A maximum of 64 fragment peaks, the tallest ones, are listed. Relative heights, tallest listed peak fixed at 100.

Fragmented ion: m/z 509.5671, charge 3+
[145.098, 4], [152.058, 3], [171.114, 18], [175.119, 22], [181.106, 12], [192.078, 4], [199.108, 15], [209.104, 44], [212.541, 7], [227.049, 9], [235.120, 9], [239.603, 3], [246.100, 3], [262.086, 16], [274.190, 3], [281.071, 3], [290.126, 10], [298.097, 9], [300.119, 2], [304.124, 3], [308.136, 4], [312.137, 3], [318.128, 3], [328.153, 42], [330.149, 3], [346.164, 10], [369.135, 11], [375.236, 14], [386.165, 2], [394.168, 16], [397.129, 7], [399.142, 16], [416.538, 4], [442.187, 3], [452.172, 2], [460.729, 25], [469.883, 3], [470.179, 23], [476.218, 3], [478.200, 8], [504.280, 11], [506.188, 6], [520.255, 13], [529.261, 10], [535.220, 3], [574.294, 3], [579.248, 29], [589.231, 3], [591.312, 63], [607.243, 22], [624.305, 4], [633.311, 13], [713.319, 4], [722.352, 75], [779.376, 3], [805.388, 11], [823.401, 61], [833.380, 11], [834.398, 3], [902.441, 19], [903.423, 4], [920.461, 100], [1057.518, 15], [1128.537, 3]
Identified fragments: 171.114 [internal PT-CO], 175.119 [y1], 199.108 [internal PT], 209.104 [internal HA], 235.120 [internal HP], 262.086 [b2], 274.190 [y2], 298.097 [internal C(+57.02)H], 300.119 [internal SET-H2O], 304.124 [b5^2], 312.137 [internal PTM-H2O], 318.128 [internal SET], 330.149 [internal PTM], 346.164 [internal HAH], 369.135 [internal C(+57.02)HA], 375.236 [y3], 394.168 [b7-H2O^2], 399.142 [b3], 442.187 [a4], 452.172 [b4-H2O], 460.729 [y8^2], 470.179 [b4], 504.280 [y4], 520.255 [y9-H2O^2], 529.261 [y9^2], 579.248 [a5], 589.231 [b5-H2O], 591.312 [y5], 607.243 [b5], 624.305 [y11-H2O^2], 633.311 [y11^2], 713.319 [y12^2], 722.352 [y6], 805.388 [y7-H2O], 823.401 [y7], 902.441 [y8-H2O], 903.423 [y8-NH3], 920.461 [y8], 1057.518 [y9], 1128.537 [y10]
Top hit: TC(+57.02)HAHPTMSETVR
Confidence: confident, 99%
Modifications: carbamidomethylation on C2
Matched intensity: 82%
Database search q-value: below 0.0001
Species: Brucella abortus
Precursor neutral mass: 1525.679 Da

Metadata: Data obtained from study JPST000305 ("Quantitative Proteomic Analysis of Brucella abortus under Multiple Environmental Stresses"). Derived from Brucella abortus. Conditions of this sample: strain: 104-M; material: cells. Proteolysis was carried out with trypsin. Acquired on Q Exactive.